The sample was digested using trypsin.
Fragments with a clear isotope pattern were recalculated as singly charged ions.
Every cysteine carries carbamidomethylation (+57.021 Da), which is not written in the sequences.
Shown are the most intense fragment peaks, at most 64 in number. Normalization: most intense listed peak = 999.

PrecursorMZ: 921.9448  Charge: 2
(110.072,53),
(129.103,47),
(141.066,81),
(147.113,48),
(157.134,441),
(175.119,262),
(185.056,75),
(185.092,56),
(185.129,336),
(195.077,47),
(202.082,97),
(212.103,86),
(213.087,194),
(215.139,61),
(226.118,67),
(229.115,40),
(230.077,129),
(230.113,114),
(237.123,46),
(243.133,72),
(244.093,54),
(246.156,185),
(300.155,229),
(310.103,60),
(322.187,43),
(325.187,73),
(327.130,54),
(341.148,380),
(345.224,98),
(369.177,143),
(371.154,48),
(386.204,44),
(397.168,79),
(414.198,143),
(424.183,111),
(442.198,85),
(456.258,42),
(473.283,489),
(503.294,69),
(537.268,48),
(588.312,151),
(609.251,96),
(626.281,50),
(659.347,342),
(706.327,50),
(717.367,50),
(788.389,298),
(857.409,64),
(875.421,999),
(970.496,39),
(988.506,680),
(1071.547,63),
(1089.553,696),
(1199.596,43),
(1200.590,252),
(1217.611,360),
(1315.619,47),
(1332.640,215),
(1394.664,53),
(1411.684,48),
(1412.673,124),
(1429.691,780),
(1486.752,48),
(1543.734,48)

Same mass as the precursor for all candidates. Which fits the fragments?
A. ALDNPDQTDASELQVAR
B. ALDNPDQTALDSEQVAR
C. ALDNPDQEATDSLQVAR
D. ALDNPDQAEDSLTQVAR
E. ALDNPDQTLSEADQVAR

Option: E; peptide: ALDNPDQTLSEADQVAR. b and y ion matches: 14 for A, 14 for B, 13 for C, 13 for D and 18 for E.

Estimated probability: 99%
Peaks accounted for: 157.134 a2+; 175.119 y1+; 185.092 internal-PD-CO; 185.129 b2+; 202.082 internal-DN-CO; 212.103 internal-NP; 213.087 internal-PD; 215.139 internal-TL; 230.077 internal-DN; 230.113 internal-QT; 244.093 internal-DQ; 246.156 y2+; 300.155 b3+; 327.130 internal-DNP; 341.148 internal-PDQ; 345.224 y3+; 386.204 a4+; 397.168 b4-NH3+; 414.198 b4+; 456.258 y4-NH3+; 473.283 y4+; 588.312 y5+; 609.251 b6-NH3+; 626.281 b6+; 659.347 y6+; 788.389 y7+; 857.409 y8-H2O+; 875.421 y8+; 970.496 y9-H2O+; 988.506 y9+; 1071.547 y10-H2O+; 1089.553 y10+; 1199.596 y11-H2O+; 1200.590 y11-NH3+; 1217.611 y11+; 1315.619 y12-NH3+; 1332.640 y12+; 1411.684 y13-H2O+; 1412.673 y13-NH3+; 1429.691 y13+; 1543.734 y14+